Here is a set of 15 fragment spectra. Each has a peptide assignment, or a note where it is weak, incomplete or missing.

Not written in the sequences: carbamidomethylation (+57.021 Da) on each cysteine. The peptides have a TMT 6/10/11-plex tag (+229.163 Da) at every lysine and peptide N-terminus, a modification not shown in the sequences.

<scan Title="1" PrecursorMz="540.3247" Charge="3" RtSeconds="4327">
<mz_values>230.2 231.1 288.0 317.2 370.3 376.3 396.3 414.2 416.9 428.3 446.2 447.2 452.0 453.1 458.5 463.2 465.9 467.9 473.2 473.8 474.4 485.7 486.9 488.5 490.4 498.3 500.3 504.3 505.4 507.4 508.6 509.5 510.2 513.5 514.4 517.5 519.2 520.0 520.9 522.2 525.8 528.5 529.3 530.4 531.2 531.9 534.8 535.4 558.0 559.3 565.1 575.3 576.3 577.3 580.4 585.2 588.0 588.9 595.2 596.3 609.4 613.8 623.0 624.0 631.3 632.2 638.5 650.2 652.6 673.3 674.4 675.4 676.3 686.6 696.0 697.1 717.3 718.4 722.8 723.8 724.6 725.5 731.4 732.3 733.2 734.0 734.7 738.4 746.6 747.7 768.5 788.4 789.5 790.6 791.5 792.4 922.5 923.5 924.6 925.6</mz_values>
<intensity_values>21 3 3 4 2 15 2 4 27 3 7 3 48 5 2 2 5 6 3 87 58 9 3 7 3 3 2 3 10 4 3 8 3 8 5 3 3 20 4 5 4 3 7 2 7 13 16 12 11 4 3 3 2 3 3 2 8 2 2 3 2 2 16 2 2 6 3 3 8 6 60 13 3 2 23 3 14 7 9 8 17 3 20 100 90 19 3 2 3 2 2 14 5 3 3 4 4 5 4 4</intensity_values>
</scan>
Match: no reliable match

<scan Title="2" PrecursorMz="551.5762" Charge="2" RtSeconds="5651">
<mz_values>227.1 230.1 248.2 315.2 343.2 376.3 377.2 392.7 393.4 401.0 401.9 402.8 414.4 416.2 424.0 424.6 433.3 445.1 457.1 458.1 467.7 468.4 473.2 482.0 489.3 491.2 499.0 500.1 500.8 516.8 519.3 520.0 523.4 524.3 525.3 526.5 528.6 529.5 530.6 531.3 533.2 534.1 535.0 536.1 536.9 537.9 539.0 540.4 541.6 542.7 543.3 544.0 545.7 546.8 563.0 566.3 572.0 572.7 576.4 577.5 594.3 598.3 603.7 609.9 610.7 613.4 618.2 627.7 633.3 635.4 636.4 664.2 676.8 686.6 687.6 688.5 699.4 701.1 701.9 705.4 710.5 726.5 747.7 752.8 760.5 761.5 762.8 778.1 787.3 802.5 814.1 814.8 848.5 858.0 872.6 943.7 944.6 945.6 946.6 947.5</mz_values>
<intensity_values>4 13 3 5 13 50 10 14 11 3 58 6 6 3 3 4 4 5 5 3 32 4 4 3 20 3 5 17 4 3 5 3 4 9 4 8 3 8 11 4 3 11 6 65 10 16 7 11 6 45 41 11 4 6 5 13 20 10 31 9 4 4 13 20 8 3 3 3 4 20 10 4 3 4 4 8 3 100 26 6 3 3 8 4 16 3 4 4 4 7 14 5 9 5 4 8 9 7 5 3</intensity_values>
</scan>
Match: no reliable match

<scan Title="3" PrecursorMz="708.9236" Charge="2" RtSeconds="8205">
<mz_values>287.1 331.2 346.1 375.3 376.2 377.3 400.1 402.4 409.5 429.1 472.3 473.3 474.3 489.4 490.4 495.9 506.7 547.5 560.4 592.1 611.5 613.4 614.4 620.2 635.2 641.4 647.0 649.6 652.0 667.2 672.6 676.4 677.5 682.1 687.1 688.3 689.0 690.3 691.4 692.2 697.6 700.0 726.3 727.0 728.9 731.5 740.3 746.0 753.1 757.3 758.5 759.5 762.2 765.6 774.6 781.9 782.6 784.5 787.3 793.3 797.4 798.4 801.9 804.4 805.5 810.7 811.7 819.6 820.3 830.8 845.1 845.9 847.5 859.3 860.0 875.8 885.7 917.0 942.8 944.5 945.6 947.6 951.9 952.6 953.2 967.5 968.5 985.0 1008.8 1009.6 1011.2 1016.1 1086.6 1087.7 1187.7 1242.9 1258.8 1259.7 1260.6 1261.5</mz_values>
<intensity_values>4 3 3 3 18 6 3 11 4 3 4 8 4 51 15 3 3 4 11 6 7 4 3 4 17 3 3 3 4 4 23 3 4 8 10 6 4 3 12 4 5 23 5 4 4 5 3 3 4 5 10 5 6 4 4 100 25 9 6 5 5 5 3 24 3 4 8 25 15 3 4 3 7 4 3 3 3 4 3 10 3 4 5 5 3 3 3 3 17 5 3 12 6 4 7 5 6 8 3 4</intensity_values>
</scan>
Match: TAAFALPVLER
Estimated probability: 80%
Fragment assignments:
| m/z | ion |
|---|---|
| 613.4 | y5 |
| 797.4 | y7 |
| 944.5 | y8 |
| 1086.6 | y10 |
| 331.2 | b1 |
| 402.4 | b2 |
| 473.3 | b3 |
| 691.4 | b5 |
| 804.4 | b6 |
| 1242.9 | b10 |
| 700.0 | precursor-H2O++ |
| 805.5 | b6 iso1 |
| 945.6 | y8 iso1 |
| 1087.7 | y10 iso1 |

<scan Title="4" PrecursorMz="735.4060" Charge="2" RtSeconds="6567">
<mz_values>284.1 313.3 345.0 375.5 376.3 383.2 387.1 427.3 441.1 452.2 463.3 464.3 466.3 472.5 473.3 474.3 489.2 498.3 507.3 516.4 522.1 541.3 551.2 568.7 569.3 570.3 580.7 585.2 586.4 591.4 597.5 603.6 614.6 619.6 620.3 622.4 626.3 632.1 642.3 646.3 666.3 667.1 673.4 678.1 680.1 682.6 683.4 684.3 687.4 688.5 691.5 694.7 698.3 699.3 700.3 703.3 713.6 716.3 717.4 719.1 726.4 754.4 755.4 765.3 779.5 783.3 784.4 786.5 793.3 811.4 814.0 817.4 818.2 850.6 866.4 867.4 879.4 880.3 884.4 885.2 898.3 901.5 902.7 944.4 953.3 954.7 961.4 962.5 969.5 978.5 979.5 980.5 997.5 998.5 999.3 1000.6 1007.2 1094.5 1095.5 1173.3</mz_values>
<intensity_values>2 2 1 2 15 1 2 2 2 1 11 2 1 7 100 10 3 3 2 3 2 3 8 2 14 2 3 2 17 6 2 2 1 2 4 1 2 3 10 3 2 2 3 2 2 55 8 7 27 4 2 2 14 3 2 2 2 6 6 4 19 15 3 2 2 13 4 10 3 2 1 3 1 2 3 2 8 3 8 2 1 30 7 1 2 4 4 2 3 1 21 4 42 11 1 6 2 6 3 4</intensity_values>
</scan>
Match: ECTYTIPK
Estimated probability: 70%
Fragment assignments:
| m/z | ion |
|---|---|
| 376.3 | y1 |
| 473.3 | y2 |
| 586.4 | y3 |
| 687.4 | y4 |
| 620.3 | b3 |
| 783.3 | b4 |
| 884.4 | b5 |
| 997.5 | b6 |
| 569.3 | y3-NH3 |
| 866.4 | b5-H2O |
| 979.5 | b6-H2O |
| 969.5 | a6 |
| 726.4 | precursor-H2O++ |
| 474.3 | y2 iso1 |
| 570.3 | y3-NH3 iso1 |
| 688.5 | y4 iso1 |
| 784.4 | b4 iso1 |
| 867.4 | b5-H2O iso1 |
| 980.5 | b6-H2O iso1 |
| 998.5 | b6 iso1 |

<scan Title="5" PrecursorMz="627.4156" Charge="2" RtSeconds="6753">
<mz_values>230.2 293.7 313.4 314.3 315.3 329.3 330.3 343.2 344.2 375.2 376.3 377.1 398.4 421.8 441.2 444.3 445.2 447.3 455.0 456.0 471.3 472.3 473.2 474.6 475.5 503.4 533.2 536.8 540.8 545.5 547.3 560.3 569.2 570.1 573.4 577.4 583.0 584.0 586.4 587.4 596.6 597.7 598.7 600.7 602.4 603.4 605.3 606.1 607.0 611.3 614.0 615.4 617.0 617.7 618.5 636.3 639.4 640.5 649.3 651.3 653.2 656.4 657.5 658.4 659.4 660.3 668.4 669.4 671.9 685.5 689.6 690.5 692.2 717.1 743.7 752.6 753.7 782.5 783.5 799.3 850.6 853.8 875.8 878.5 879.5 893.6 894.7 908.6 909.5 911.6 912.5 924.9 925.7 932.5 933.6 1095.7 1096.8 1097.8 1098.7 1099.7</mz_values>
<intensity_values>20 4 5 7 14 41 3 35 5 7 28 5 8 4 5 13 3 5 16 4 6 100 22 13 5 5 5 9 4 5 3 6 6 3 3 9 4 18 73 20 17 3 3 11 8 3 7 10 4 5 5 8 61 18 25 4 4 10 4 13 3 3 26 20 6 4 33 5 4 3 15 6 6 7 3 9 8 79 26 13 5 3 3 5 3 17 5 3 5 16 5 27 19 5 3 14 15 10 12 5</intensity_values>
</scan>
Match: LEPVPLK
Estimated probability: 50%
Fragment assignments:
| m/z | ion |
|---|---|
| 376.3 | y1 |
| 586.4 | y3 |
| 685.5 | y4 |
| 782.5 | y5 |
| 911.6 | y6 |
| 343.2 | b1 |
| 472.3 | b2 |
| 668.4 | b4 |
| 878.5 | b6 |
| 471.3 | y2-H2O |
| 315.3 | a1 |
| 444.3 | a2 |
| 618.5 | precursor-H2O++ |
| 377.1 | y1 iso1 |
| 473.2 | b2 iso1 |
| 587.4 | y3 iso1 |
| 669.4 | b4 iso1 |
| 783.5 | y5 iso1 |
| 879.5 | b6 iso1 |
| 912.5 | y6 iso1 |

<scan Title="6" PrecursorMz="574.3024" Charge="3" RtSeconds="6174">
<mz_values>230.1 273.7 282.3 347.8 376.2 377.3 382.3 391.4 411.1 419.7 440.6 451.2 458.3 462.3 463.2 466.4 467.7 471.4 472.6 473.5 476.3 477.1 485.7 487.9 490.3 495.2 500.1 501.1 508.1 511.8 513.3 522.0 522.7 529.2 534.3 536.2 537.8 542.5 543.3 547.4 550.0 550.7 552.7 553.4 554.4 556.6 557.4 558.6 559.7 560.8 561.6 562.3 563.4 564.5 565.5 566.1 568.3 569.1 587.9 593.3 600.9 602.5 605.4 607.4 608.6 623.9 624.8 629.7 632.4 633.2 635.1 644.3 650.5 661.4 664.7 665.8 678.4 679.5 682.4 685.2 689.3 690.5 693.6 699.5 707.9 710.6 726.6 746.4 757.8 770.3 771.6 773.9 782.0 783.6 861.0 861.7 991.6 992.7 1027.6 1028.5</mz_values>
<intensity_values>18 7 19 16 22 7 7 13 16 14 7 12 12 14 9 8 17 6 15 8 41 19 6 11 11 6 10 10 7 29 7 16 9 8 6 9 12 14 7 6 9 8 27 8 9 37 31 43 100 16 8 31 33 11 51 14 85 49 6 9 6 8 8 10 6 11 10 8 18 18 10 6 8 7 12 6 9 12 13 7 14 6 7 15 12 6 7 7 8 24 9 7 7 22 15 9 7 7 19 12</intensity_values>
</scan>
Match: DIVHSGLAYTMER
Estimated probability: 95%
Elemental formula: C72[13C]4H122N19[15N]O23S | Matched intensity: 22% | Protein match: Glutamate dehydrogenase 1, mitochondrial (GLUD1, P00367)
Fragment assignments:
| m/z | ion |
|---|---|
| 536.2 | y4 |
| 699.5 | y5 |
| 770.3 | y6 |
| 1027.6 | y9 |
| 632.4 | y11++ |
| 458.3 | b2 |
| 347.8 | b4++ |
| 391.4 | b5++ |
| 419.7 | b6++ |
| 476.3 | b7++ |
| 511.8 | b8++ |
| 593.3 | b9++ |
| 773.9 | b12++ |
| 568.3 | precursor-H2O+++ |
| 1028.5 | y9 iso1 |

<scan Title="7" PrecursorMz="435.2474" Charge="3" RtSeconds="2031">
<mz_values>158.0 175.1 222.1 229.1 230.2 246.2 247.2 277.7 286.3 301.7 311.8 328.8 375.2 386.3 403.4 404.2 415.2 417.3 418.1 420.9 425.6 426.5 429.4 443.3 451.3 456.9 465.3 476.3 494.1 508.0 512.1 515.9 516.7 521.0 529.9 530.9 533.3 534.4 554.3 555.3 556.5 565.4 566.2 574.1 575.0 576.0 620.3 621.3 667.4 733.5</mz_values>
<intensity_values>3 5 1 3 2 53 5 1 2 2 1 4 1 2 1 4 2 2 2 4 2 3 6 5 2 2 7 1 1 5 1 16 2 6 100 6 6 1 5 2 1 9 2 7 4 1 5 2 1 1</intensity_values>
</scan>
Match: RQAVSEASAR
Estimated probability: 65%
Fragment assignments:
| m/z | ion |
|---|---|
| 175.1 | y1 |
| 246.2 | y2 |
| 404.2 | y4 |
| 533.3 | y5 |
| 620.3 | y6 |
| 529.9 | b8++ |
| 565.4 | b9++ |
| 229.1 | y2-NH3 |
| 534.4 | y5 iso1 |
| 621.3 | y6 iso1 |

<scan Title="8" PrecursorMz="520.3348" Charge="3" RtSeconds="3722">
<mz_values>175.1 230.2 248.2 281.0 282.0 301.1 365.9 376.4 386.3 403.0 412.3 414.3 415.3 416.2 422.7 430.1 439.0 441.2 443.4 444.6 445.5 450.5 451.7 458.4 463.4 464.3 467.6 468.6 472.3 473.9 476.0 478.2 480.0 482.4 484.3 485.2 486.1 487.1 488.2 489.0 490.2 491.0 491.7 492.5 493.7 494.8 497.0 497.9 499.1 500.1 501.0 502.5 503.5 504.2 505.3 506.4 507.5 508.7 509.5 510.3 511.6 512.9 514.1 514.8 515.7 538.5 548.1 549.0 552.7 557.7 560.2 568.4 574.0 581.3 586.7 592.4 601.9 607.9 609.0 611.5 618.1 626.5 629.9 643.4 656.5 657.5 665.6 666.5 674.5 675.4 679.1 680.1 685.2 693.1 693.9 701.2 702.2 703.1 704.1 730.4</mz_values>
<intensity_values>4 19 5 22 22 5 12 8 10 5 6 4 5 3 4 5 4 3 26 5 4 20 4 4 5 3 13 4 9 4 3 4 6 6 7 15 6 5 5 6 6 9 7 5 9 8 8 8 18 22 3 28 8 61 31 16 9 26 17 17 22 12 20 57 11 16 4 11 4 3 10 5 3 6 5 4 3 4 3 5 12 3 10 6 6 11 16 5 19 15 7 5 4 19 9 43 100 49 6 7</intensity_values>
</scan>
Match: none found

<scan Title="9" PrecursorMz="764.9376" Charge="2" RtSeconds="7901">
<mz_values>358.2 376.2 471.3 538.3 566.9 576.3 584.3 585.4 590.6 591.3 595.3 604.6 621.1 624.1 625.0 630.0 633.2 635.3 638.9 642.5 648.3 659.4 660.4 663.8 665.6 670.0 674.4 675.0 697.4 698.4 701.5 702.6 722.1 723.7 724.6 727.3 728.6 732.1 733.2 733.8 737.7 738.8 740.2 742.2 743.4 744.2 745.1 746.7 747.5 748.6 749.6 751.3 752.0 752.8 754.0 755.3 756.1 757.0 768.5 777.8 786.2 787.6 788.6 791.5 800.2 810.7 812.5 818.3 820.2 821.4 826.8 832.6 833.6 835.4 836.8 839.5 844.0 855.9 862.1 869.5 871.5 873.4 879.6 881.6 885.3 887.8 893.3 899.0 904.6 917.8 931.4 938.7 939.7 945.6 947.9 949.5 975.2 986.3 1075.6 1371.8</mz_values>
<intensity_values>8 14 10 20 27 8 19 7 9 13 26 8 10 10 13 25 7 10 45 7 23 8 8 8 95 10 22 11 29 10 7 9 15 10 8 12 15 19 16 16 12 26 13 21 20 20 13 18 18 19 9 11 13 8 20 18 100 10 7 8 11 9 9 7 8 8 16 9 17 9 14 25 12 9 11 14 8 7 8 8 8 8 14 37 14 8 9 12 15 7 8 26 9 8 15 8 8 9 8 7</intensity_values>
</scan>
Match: no reliable match

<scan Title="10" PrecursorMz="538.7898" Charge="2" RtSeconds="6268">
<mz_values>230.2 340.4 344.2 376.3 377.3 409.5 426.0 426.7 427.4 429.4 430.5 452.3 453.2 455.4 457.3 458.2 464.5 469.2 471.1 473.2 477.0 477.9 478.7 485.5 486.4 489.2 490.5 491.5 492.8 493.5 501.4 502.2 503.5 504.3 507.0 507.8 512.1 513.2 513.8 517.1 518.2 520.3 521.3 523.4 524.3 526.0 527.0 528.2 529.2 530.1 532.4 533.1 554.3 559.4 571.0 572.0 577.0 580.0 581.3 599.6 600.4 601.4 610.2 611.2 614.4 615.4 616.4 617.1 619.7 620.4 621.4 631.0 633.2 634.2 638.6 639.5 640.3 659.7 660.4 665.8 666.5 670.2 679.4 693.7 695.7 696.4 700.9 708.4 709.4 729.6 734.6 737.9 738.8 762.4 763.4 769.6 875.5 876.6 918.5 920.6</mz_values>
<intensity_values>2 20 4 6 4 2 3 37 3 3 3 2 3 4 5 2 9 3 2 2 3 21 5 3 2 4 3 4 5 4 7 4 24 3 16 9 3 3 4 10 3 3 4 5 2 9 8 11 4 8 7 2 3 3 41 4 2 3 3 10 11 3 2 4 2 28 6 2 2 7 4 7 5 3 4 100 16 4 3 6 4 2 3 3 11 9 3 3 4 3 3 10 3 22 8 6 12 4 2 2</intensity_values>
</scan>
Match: unknown

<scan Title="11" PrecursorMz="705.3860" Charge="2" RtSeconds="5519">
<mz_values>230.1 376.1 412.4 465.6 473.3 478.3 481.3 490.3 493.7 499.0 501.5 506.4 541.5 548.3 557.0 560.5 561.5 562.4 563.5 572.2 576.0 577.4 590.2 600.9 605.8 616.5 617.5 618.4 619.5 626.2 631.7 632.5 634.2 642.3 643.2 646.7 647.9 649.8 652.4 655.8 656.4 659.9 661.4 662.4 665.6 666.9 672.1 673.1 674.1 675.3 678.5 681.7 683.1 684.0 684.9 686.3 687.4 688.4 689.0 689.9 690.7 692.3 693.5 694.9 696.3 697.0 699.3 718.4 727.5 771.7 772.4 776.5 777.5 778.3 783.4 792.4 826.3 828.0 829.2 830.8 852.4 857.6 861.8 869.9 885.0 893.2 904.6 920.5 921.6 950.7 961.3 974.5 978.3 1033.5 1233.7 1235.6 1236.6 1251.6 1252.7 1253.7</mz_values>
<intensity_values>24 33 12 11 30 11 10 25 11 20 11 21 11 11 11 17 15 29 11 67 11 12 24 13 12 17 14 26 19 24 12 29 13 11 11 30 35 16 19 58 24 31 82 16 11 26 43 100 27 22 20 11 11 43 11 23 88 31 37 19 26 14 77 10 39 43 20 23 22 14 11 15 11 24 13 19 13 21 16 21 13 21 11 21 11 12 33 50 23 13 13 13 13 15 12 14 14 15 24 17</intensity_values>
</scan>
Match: FEGEVENK
Estimated probability: 85%
Elemental formula: C57[13C]8H102N12[15N]2O20 | Matched intensity: 13% | Protein match: A-kinase anchor protein 17A (AKAP17A, Q02040)
Fragment assignments:
| m/z | ion |
|---|---|
| 376.1 | y1 |
| 490.3 | y2 |
| 718.4 | y4 |
| 904.6 | y6 |
| 1033.5 | y7 |
| 506.4 | b2 |
| 692.3 | b4 |
| 920.5 | b6 |
| 478.3 | a2 |
| 696.3 | precursor-H2O++ |
| 921.6 | b6 iso1 |

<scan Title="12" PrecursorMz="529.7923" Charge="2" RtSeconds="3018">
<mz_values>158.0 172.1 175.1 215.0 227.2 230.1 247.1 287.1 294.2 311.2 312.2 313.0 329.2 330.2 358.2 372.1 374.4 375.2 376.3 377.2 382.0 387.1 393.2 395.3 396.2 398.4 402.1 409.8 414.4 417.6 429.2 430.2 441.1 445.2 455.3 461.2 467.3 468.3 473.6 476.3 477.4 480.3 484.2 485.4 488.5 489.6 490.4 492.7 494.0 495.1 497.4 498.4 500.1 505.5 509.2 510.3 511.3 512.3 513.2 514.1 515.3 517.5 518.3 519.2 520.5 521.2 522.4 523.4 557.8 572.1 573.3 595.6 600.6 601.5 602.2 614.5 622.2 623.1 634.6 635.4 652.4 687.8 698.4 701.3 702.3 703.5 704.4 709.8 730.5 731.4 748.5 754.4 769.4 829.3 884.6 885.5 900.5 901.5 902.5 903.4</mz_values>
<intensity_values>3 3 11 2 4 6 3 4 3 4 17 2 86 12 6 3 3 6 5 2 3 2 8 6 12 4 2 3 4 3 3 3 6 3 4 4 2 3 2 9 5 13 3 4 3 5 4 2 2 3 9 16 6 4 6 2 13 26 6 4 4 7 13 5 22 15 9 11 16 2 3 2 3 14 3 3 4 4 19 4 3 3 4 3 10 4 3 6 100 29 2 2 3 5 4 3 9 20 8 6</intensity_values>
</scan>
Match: GASGVEPGR
Estimated probability: 85%
Elemental formula: C41[13C]4H76N13[15N]O15 | Matched intensity: 35% | Protein match: Microspherule protein 1 (MCRS1, Q96EZ8)
Fragment assignments:
| m/z | ion |
|---|---|
| 175.1 | y1 |
| 329.2 | y3 |
| 701.3 | y7 |
| 358.2 | b2 |
| 601.5 | b5 |
| 730.5 | b6 |
| 884.6 | b8 |
| 312.2 | y3-NH3 |
| 754.4 | y8-H2O |
| 731.4 | b6 iso1 |
| 885.5 | b8 iso1 |

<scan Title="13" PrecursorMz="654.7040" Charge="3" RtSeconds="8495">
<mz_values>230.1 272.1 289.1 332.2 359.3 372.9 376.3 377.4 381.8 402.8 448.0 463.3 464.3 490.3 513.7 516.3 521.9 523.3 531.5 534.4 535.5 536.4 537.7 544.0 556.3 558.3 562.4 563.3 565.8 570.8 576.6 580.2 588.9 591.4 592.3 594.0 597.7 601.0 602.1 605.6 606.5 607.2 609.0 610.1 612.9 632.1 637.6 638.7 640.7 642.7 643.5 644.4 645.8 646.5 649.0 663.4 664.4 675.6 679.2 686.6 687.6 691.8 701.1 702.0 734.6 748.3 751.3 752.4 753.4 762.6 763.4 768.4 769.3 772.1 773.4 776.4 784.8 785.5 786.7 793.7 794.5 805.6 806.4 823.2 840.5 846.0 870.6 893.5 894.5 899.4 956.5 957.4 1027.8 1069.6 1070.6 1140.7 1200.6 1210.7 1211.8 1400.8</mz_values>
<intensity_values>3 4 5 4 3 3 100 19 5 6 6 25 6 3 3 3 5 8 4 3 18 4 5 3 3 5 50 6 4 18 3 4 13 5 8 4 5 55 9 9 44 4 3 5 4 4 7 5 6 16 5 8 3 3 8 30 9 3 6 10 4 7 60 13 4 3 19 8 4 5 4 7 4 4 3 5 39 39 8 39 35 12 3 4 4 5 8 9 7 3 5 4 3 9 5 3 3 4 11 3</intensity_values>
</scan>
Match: VLGPGMDGIMVTWK
Estimated probability: 95%
Elemental formula: C84[13C]8H150N18[15N]2O22S2 | Matched intensity: 46% | Protein match: Triple functional domain protein (TRIO, O75962)
Fragment assignments:
| m/z | ion |
|---|---|
| 376.3 | y1 |
| 562.4 | y2 |
| 663.4 | y3 |
| 762.6 | y4 |
| 893.5 | y5 |
| 956.5 | b8 |
| 1069.6 | b9 |
| 535.5 | b9++ |
| 1200.6 | b10 |
| 601.0 | b10++ |
| 1400.8 | b12 |
| 701.1 | b12++ |
| 793.7 | b13++ |
| 359.3 | y1-NH3 |
| 523.3 | y7-H2O++ |
| 784.8 | b13-H2O++ |
| 649.0 | precursor-H2O+++ |
| 377.4 | y1 iso1 |
| 563.3 | y2 iso1 |
| 664.4 | y3 iso1 |
| 1070.6 | b9 iso1 |

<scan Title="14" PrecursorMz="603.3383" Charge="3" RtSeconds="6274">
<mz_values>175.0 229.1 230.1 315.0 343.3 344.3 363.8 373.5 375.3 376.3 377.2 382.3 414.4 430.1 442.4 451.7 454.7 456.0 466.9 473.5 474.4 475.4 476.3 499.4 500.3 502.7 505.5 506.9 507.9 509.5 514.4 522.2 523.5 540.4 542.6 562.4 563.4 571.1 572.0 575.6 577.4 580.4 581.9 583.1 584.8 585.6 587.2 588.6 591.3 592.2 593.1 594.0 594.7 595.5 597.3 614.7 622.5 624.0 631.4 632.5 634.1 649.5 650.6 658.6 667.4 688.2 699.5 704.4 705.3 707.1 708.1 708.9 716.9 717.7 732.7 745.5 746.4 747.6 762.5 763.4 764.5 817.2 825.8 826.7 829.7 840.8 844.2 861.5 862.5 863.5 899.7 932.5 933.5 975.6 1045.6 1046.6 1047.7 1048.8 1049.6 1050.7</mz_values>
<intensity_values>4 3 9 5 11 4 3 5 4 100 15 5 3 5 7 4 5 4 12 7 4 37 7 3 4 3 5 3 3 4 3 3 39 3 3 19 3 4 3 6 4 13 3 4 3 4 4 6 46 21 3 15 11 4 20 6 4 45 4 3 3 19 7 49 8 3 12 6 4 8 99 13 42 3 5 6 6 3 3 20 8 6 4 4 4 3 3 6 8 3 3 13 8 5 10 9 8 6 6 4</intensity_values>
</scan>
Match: VASGCLDINSSVK
Estimated probability: 99%
Elemental formula: C71[13C]8H136N18[15N]2O25S | Matched intensity: 58% | Protein match: Propionyl-CoA carboxylase beta chain, mitochondrial (PCCB, P05166)
Fragment assignments:
| m/z | ion |
|---|---|
| 376.3 | y1 |
| 475.4 | y2 |
| 562.4 | y3 |
| 649.5 | y4 |
| 763.4 | y5 |
| 704.4 | b5 |
| 932.5 | b7 |
| 466.9 | b7++ |
| 1045.6 | b8 |
| 523.5 | b8++ |
| 580.4 | b9++ |
| 624.0 | b10++ |
| 667.4 | b11++ |
| 716.9 | b12++ |
| 631.4 | y4-H2O |
| 658.6 | b11-H2O++ |
| 708.1 | b12-H2O++ |
| 597.3 | precursor-H2O+++ |
| 377.2 | y1 iso1 |
| 476.3 | y2 iso1 |
| 563.4 | y3 iso1 |
| 650.6 | y4 iso1 |
| 764.5 | y5 iso1 |
| 933.5 | b7 iso1 |

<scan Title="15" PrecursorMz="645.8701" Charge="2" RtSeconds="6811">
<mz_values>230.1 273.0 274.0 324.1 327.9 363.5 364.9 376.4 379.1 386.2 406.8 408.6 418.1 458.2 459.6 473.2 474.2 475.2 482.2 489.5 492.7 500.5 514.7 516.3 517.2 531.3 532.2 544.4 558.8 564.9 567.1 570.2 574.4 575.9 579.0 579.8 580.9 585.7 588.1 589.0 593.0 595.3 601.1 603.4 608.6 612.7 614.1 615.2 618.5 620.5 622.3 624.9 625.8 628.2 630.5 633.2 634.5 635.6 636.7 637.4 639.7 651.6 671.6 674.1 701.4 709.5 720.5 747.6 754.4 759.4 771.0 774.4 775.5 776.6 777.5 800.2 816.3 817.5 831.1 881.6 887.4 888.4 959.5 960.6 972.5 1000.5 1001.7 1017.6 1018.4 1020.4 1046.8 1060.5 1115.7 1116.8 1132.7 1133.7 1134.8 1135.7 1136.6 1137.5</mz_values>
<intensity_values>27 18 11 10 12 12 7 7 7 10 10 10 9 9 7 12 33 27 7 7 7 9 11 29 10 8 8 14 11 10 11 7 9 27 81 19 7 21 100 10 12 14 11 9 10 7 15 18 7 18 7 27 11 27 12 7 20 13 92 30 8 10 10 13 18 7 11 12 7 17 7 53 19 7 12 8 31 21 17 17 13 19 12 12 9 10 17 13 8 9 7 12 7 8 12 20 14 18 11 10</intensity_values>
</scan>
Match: unidentified

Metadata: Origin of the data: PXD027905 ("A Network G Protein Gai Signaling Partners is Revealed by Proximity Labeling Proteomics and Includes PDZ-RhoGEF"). In terms of species, the sample is from Homo sapiens. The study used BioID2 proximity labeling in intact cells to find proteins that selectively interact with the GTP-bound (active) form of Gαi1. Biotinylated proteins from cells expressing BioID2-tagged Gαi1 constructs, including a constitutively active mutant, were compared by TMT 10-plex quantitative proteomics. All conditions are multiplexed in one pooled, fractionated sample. Proteolytic enzyme: trypsin. MS/MS on Orbitrap Fusion, fragmentation by CID. Fragments were measured at unit resolution, so match them within 0.5 m/z.